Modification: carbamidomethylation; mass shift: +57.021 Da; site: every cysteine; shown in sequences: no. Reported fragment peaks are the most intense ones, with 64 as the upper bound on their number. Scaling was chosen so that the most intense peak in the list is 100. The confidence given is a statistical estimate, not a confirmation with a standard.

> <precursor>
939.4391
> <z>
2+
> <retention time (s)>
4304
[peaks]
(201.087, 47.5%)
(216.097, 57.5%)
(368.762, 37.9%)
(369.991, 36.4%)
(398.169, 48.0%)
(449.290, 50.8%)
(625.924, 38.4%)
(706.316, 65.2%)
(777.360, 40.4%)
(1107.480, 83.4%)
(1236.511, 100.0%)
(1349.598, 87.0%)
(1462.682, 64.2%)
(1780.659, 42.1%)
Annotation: 706.32: y5, 777.36: y6 +A, 1107.48: y8 +CK(+42.01), 1236.51: y9 +E, 1349.60: y10 +L, 1462.68: y11 +L, 201.09: b2 +AE, 398.17: b4-H2O, 216.10: internal SQ
Suggested sequence: AESQLLECK(+42.01)ASWEER
How sure: very high
Modifications: acetylation on K9; Chemical formula: C79H124N22O29S; Monoisotopic mass: 1876.8625 Da; Precursor mass error: +0.6 ppm; Explained intensity: 74%; Backbone bonds with an ion: 7 of 14; Source protein: Nucleoprotein TPR (Tpr, F6ZDS4); Residues: 1194-1208; Measured neutral mass: 1876.864 Da

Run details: The sample under study is from Mus musculus. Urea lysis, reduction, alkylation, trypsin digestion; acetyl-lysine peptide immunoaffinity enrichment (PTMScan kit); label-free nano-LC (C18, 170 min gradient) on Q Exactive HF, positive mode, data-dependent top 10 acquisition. Sample details: strain: 3T3-L1; material: differentiating adipocyte cells; extract: acetyl-lysine peptide immunoaffinity enrichment. The proteins were cleaved with trypsin. Instrument of acquisition: Q Exactive HF.